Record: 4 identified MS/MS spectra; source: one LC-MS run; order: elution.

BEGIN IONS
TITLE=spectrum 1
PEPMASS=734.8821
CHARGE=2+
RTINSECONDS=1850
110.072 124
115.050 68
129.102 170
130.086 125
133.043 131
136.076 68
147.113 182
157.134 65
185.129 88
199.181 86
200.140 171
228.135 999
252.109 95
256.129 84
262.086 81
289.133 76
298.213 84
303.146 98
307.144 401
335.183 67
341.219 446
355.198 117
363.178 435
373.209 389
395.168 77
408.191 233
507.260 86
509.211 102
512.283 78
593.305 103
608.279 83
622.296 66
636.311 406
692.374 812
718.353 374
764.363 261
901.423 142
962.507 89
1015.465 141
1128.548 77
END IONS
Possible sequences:
- [+43.0058]-ALLINHGAEVTC[+57.0215]K (very high, 99%)
Protein's organism: Homo sapiens
Neutral mass: 1467.750 Da
Assigned peaks:
147.113  y1 +K
307.144  y2 +C[+57.0215]
408.191  y3 +T
507.260  y4 +V
764.363  y7 +GAE
901.423  y8 +H
1015.465  y9 +N
1128.548  y10 +I
115.050  b1 +[+43.0058]-A
228.135  b2 +L
341.219  b3 +L
962.507  b9
129.102  y1-H2O
130.086  y1-NH3
289.133  y2-H2O
200.140  a2
252.109  int NH
262.086  int TC[+57.0215]
395.168  int HGAE
110.072  imm H
133.043  imm C(cam)

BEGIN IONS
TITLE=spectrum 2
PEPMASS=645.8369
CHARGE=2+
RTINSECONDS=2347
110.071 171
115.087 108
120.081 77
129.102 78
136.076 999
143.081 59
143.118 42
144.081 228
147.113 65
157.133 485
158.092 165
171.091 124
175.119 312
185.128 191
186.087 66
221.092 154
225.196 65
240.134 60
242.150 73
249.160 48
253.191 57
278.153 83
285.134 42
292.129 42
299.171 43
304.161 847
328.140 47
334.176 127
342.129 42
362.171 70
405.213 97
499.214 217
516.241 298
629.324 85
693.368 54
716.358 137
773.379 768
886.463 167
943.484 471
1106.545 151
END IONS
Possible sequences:
- ALYGLGSIPDER (very high, 99%)
Protein's organism: Homo sapiens
Neutral mass: 1289.659 Da
Assigned peaks:
175.119  y1 +R
304.161  y2 +E
516.241  y4 +PD
629.324  y5 +I
716.358  y6 +S
773.379  y7 +G
886.463  y8 +L
943.484  y9 +G
1106.545  y10 +Y
185.128  b2 +AL
405.213  b4 +YG
158.092  y1-NH3
499.214  y4-NH3
157.133  a2
221.092  int YG
334.176  int LYG
342.129  int PDE
136.076  imm Y

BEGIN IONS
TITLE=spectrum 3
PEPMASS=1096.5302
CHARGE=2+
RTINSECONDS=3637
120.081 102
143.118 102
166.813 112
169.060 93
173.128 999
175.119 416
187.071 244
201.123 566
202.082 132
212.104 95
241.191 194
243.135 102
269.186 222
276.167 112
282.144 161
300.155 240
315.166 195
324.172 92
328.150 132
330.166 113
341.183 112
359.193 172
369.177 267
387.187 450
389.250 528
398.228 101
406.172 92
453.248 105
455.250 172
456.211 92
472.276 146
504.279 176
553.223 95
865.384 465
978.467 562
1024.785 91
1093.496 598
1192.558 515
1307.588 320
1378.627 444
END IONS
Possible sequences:
- SLEGLSNLADVDLSC[+57.0215]NDLTR (very high, 99%)
Protein's organism: Homo sapiens
Neutral mass: 2191.046 Da
Assigned peaks:
175.119  y1 +R
276.167  y2 +T
389.250  y3 +L
504.279  y4 +D
865.384  y7 +SC[+57.0215]N
978.467  y8 +L
1093.496  y9 +D
1192.558  y10 +V
1307.588  y11 +D
1378.627  y12 +A
201.123  b2 +SL
330.166  b3 +E
387.187  b4 +G
369.177  b4-H2O
173.128  a2
359.193  a4
169.060  int EG-H2O
187.071  int EG
202.082  int SN
243.135  int LE
282.144  int LEG-H2O
300.155  int LEG
315.166  int LSN

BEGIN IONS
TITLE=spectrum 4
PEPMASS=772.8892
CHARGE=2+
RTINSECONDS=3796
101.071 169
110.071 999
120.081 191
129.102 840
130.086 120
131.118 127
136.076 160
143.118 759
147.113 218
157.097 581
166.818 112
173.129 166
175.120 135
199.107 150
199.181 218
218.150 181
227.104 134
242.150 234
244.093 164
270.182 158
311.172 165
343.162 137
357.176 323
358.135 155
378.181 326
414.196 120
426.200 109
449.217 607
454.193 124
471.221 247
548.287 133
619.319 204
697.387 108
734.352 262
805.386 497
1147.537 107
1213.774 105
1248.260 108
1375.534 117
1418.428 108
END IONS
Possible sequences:
- [+43.0058]-LLQDNIADAVAC[+57.0215]AK (very high, 99%)
Protein's organism: Homo sapiens
Neutral mass: 1543.764 Da
Assigned peaks:
147.113  y1 +K
218.150  y2 +A
378.181  y3 +C[+57.0215]
449.217  y4 +A
548.287  y5 +V
619.319  y6 +A
734.352  y7 +D
805.386  y8 +A
1147.537  y11 +DNI
157.097  b1 +[+43.0058]-L
270.182  b2 +L
130.086  y1-NH3
129.102  a1
242.150  int LQ
244.093  int QD
343.162  int DNI
357.176  int LQD
358.135  int QDN
414.196  int DNIA
471.221  int LQDN
101.071  imm Q

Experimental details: Taxon: Homo sapiens. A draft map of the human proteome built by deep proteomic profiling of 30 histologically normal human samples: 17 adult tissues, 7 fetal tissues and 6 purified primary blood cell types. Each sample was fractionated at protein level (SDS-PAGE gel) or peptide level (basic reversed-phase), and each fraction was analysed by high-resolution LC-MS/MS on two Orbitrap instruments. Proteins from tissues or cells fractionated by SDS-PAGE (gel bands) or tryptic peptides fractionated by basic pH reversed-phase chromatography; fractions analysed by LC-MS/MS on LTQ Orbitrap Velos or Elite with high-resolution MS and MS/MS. The sample: clinical group: histologically normal; time: adult; material: monocytes; extract: basic reversed-phase peptide fractionation; method: basic reversed-phase fractionation, LTQ Orbitrap Velos; fraction: 11. MS/MS fragmentation: HCD.